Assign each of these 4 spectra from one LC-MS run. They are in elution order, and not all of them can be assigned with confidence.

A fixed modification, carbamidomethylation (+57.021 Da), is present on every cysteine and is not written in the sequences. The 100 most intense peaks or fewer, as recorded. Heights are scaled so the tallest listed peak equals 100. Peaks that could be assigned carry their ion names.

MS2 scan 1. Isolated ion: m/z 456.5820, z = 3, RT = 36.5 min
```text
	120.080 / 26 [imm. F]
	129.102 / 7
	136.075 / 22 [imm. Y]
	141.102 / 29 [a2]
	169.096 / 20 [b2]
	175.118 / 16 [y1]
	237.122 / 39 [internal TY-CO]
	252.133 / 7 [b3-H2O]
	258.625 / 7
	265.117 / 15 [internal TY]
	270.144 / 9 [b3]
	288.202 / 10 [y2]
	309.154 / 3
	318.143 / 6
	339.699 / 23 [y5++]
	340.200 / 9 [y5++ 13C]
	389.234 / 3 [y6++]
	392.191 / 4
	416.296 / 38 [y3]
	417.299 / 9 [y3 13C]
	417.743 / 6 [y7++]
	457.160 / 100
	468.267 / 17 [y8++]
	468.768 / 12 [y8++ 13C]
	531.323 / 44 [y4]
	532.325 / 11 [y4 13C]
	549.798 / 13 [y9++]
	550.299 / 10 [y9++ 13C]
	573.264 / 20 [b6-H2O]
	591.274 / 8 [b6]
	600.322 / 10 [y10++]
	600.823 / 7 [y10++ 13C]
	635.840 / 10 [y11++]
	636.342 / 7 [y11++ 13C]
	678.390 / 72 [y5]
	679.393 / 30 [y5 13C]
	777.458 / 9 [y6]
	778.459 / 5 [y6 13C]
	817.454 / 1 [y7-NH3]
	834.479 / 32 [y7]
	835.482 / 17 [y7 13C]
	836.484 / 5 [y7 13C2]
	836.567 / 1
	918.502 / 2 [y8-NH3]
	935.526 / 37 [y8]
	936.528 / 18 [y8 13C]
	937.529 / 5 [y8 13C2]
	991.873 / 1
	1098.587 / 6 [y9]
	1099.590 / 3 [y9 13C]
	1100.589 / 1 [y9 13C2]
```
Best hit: PATYTGVFDKIR (very strong)
Elemental formula: C63H98N16O18; Peptide ends: one end was not made by the enzyme

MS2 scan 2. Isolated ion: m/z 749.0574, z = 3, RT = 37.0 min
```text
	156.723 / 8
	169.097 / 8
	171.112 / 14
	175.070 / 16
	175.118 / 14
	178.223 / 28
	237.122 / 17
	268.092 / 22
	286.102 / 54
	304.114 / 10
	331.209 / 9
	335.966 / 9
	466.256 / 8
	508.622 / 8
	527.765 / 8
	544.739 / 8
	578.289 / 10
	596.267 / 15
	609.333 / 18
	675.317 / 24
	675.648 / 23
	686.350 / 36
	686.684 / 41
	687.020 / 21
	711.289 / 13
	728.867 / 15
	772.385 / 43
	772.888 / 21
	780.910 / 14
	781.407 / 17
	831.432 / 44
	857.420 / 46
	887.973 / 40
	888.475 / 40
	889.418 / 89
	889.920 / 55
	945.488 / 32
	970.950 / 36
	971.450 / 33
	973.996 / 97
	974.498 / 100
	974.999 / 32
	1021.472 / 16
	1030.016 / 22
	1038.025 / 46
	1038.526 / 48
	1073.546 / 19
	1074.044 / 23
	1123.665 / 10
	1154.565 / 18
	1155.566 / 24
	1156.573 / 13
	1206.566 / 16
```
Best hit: not identified

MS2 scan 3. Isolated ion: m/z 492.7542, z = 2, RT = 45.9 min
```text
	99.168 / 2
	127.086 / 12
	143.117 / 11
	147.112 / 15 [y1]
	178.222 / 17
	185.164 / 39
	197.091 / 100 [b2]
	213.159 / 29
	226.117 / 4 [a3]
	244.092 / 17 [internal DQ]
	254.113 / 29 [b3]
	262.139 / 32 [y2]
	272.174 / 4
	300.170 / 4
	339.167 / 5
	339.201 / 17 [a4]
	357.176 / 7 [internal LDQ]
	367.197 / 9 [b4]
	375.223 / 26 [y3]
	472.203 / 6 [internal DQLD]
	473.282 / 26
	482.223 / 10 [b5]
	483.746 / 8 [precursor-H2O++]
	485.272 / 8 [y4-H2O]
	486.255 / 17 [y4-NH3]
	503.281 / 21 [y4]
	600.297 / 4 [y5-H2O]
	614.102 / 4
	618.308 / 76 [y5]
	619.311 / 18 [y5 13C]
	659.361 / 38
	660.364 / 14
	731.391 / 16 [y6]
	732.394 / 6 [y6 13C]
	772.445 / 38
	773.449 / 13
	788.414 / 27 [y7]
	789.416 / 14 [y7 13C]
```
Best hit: VN(-17.03)GLDQLDK (moderate)

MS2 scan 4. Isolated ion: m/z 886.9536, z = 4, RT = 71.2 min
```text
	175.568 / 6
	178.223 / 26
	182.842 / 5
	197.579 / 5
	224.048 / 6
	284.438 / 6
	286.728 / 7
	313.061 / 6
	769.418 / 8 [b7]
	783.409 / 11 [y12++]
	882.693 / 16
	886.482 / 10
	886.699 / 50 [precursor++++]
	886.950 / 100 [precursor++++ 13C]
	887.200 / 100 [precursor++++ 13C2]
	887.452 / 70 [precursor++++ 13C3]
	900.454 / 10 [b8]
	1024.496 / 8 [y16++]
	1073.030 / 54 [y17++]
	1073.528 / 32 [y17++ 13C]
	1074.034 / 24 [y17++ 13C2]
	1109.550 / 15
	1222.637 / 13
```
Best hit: RDEIIAAMAQTAKPYFGDVAEMTYLQWLRR isolated at M+1 (weak)

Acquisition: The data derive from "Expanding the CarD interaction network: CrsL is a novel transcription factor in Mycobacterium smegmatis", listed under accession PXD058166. The biological source of the sample is Mycolicibacterium smegmatis. Anti-FLAG M2 resin immunoprecipitation from lysates, elution with 3x FLAG peptide, tryptic digestion; nanoLC on Acclaim PepMap100 50 cm column coupled to Orbitrap Fusion Lumos, label-free. Recorded for this sample: material: cells; genotype: CarD-FLAG; treatment: anhydrotetracycline induction; dose: 1 ng/mL anhydrotetracycline; time: exponential phase (6 h); medium: Middlebrook 7H9 with 0.2% glycerol and 0.05% Tween 80; extract: anti-FLAG immunoprecipitation eluate. Proteins were subjected to digestion with trypsin. Measured on Orbitrap Fusion Lumos (HCD).